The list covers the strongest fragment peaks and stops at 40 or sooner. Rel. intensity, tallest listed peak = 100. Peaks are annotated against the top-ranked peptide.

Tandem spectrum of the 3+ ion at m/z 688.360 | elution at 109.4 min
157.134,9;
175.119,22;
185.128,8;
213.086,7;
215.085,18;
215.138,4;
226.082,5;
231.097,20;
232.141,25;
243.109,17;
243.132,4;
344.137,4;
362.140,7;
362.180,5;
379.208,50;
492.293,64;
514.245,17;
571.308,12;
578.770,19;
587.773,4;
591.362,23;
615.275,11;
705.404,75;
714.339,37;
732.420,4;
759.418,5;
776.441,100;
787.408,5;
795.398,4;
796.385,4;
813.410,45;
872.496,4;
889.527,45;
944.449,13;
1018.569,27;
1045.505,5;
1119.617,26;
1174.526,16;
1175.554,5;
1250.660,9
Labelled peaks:
ion	m/z
internal LA-CO	157.134
y1	175.119
internal LA	185.128
internal TE-H2O	213.086
internal EL-CO	215.138
b2-NH3	226.082
internal TE	231.097
y2	232.141
b2	243.109
internal EL	243.132
internal MTE	362.140
y3-NH3	362.180
y3	379.208
y4	492.293
b9-H2O²⁺	514.245
b10-H2O²⁺	578.770
b10²⁺	587.773
y5	591.362
b5	615.275
y6	705.404
b6	714.339
y7-NH3	759.418
y7	776.441
b7-H2O	795.398
b7-NH3	796.385
b7	813.410
y8-NH3	872.496
y8	889.527
b8	944.449
y9	1018.569
b9	1045.505
y10	1119.617
y11	1250.660
Candidate sequences:
* NQKDEVVMTELANVLFGR - 99%
Molecular formula: C89H147N25O29S | Intensity explained: 92% | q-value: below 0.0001 | Source protein: MaoC domain protein (MXAN_2040, Q1DAQ4) | Protein positions: 127-144 | Taxon: Myxococcus xanthus | Observed mass: 2062.058 Da

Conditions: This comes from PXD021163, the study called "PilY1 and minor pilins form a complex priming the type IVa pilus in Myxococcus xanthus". Taxonomy: Myxococcus xanthus DK 1622. The sample: strain: DK1622 derivative. The digestion used trypsin. The mass spectrometer was Q Exactive.